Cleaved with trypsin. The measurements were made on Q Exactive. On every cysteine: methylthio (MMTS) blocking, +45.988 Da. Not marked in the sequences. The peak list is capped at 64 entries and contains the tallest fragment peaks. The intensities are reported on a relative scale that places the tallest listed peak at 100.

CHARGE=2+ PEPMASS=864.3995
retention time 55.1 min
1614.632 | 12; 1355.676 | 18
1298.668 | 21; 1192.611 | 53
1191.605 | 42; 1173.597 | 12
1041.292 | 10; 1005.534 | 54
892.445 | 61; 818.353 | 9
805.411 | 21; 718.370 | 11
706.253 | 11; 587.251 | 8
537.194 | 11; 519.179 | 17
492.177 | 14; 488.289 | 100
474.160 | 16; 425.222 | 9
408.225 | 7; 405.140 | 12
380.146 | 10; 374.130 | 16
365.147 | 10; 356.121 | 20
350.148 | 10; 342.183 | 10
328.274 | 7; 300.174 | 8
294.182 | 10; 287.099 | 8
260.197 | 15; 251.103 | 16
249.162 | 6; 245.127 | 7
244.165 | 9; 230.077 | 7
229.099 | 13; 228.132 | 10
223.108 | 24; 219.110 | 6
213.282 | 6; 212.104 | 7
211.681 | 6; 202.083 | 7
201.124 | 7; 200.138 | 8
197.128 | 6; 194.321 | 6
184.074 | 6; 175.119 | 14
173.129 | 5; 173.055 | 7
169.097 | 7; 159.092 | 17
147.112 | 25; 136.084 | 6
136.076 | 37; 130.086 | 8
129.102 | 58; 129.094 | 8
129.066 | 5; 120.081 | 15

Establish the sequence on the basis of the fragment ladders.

The precursor appears at m/z 864.3995 with charge 2+; its neutral mass is 1726.784 Da.

The y ladder begins at 19.018 (water plus a proton) and is read from the C-terminus:
y1 147.112: +128.094 = K
y2 260.197: +113.085 = L/I
y4 488.289: +228.092 = a gap, perhaps D + L/I, or E + V, or M + P, or N + N
y6 718.370: +230.081 = a gap, perhaps E + T
y7 805.411: +87.041 = S
y8 892.445: +87.034 = S
y9 1005.534: +113.089 = L/I
y10 1191.605: +186.071 = W
The gap from the last y ion to the whole peptide (MH+) is 536.19, which corresponds to a gap (residues unknown)

b ions: N-terminus first, starting mass one proton (1.007):
b2 173.055: +172.048 = a gap, perhaps D + G
b3 287.099: +114.044 = N
b4 374.130: +87.031 = S
b5 537.194: +163.064 = Y

So far the sequence reads [172.048 Da]NSYWLSS[230.081 Da][228.092 Da]LK, with masses in place of the unread parts. L = Leu or Ile.

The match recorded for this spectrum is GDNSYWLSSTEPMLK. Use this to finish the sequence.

172.048 = GD (calculated 172.048)
230.081 = TE (calculated 230.090)
228.092 = PM (calculated 228.093)
Total: 1726.787 Da calculated, 1726.784 Da from the precursor.

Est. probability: 0.99
Assigned peaks:
| m/z | ion |
|---|---|
| 147.112 | y1 |
| 260.197 | y2 |
| 488.289 | y4 |
| 718.370 | y6 |
| 805.411 | y7 |
| 892.445 | y8 |
| 1005.534 | y9 |
| 1191.605 | y10 |
| 173.055 | b2 |
| 287.099 | b3 |
| 374.130 | b4 |
| 537.194 | b5 |
| 129.102 | y1-H2O |
| 130.086 | y1-NH3 |
| 1173.597 | y10-H2O |
| 356.121 | b4-H2O |
| 519.179 | b5-H2O |
| 706.253 | b6-NH3 |
| 818.353 | b7-H2O |
| 173.129 | internal-LS-CO |
| 201.124 | internal-LS |
| 202.083 | internal-NS |
| 223.108 | internal-SY-CO |
| 229.099 | internal-PM |
| 230.077 | internal-DN |
| 251.103 | internal-SY |
| 342.183 | internal-PML |
| 350.148 | internal-YW |
| 365.147 | internal-NSY |
| 136.076 | Imm-Y |
| 159.092 | Imm-W |
| 1192.611 | y10+i |